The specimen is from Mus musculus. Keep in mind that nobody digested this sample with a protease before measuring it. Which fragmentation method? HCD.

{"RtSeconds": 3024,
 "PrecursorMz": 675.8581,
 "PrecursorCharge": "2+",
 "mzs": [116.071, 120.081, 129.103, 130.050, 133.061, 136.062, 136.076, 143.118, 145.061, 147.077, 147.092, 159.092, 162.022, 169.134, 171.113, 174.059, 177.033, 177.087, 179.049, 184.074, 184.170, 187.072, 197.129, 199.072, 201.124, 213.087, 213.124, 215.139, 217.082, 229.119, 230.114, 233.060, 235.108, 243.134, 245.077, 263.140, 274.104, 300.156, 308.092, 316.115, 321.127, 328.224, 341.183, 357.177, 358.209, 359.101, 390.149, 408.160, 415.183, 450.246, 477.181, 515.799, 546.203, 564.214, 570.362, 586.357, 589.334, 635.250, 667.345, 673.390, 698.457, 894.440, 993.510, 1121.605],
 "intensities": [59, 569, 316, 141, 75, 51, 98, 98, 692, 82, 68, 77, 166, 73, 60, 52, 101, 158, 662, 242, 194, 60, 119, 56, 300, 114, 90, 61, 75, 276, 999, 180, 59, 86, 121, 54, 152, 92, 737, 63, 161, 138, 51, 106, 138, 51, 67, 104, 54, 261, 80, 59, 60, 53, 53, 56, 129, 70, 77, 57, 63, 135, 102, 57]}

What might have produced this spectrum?
[Acetyl]-MFSSSAKIVKPN
Certainty: almost certain, 99%

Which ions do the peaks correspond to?
  230.114 y2
  120.081 F immonium
  321.127 b2
  358.209 y3
  894.440 b8
  589.334 y11(2+)
  213.087 y2-17
  408.160 b3
  993.510 b9
  477.181 b4-18
  667.345 precursor-17(2+)
  133.061 y1
  635.250 b6-18
  390.149 b3-18
  698.457 y6
  515.799 y10(2+)
  1121.605 b10
  564.214 b5-18
  570.362 y5
  174.059 b1
  341.183 y3-17